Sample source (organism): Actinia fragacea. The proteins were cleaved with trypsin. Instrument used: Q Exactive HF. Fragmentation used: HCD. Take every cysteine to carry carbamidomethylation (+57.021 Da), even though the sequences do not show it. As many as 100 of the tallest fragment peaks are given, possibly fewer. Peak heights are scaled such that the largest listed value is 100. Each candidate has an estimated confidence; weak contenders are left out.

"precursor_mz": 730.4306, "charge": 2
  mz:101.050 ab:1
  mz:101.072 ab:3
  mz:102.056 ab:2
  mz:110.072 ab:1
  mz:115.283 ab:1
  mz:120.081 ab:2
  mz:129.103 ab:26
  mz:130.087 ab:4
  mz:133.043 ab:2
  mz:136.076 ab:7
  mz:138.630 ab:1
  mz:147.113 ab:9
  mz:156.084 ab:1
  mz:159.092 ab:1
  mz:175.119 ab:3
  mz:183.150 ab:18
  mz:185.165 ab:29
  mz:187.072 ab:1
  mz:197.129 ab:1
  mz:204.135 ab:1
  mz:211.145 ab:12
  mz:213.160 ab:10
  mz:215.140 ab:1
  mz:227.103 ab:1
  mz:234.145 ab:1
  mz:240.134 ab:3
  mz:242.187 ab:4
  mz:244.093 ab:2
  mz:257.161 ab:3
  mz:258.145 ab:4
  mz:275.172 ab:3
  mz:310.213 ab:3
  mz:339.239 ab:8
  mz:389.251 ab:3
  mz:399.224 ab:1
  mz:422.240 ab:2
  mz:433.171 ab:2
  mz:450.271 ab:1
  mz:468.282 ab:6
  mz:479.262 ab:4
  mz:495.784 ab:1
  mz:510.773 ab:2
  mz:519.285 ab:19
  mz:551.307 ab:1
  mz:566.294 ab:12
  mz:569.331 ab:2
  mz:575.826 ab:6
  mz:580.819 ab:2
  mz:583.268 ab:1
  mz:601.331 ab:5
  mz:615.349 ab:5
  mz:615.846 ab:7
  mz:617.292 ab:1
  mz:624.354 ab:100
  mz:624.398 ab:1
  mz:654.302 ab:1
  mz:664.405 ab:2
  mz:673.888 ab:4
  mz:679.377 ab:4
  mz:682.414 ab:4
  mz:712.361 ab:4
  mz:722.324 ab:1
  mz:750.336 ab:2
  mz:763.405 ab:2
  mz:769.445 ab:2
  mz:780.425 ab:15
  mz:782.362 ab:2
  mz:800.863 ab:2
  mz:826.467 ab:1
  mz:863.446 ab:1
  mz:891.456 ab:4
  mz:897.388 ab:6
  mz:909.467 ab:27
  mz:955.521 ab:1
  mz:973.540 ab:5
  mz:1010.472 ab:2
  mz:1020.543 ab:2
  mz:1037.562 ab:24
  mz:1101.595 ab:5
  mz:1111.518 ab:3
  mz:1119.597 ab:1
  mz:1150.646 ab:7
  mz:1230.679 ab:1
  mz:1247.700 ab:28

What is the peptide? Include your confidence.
{"LVPLKETISGFQK": 0.99}

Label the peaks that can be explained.
147.113 = y1, 275.172 = y2, 422.240 = y3, 479.262 = y4, 566.294 = y5, 679.377 = y6, 780.425 = y7, 909.467 = y8, 1037.562 = y9, 519.285 = y9^2, 1150.646 = y10, 575.826 = y10^2, 1247.700 = y11, 624.354 = y11^2, 673.888 = y12^2, 213.160 = b2, 310.213 = b3, 129.103 = y1-18, 130.087 = y1-17, 257.161 = y2-18, 258.145 = y2-17, 763.405 = y7-17, 891.456 = y8-18, 1020.543 = y9-17, 510.773 = y9-17^2, 1230.679 = y11-17, 615.349 = y11-18^2, 615.846 = y11-17^2, 185.165 = a2, 183.150 = internal PL-28, 197.129 = internal VP, 211.145 = internal PL, 215.140 = internal TI, 242.187 = internal LK, 339.239 = internal PLK, 468.282 = internal PLKE, 569.331 = internal PLKET, 682.414 = internal PLKETI, 101.072 = imm Q, 102.056 = imm E, 120.081 = imm F

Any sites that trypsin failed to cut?
1, on the C-terminal side of K5.

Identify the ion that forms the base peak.
Peak m/z 624.354 -> y11^2: the last 11 residues (PLKETISGFQK), charge 2+.